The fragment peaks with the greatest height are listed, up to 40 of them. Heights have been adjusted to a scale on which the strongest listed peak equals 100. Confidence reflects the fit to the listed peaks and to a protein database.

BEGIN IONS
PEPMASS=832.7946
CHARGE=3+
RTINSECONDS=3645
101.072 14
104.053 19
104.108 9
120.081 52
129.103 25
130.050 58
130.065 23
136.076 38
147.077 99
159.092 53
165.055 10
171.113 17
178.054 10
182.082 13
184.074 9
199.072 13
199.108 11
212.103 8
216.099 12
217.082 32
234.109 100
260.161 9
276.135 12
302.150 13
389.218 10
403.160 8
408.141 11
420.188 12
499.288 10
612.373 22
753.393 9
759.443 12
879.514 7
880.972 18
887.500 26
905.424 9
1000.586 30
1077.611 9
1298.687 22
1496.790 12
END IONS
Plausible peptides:
1. KGIAEIFQLPTPNIDRVLAWSQ (prob. 90%)
Calculated monoisotopic mass: 2495.3536 Da; Precursor error: +3.3 ppm; Matched intensity: 71%; Cleavages seen: 9 of 21; Observed mass: 2495.362 Da; Order taken from the database: K1-E5, P10-T11, P12-A19
Assignments: 101.072 = immonium Q, 120.081 = immonium F, 130.050 = y1-NH3, 147.077 = y1, 159.092 = immonium W, 171.113 = internal-GI, 199.108 = internal-PT, 212.103 = internal-PN, 216.099 = y2-H2O, 217.082 = y2-NH3, 234.109 = y2, 276.135 = internal-FQ, 389.218 = internal-IFQ, 403.160 = y3-NH3, 420.188 = y3, 499.288 = b5, 612.373 = b6, 759.443 = b7, 887.500 = b8, 1000.586 = b9, 1298.687 = y11, 1496.790 = y13

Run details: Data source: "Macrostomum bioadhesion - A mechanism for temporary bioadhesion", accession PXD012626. Organism(s): Macrostomum lignano. Experimental condition: strain: DV1; material: tail tissue; extract: deglycosylated. The digestion used Lys-N. The mass spectrometer used was Q Exactive, with HCD as the fragmentation method.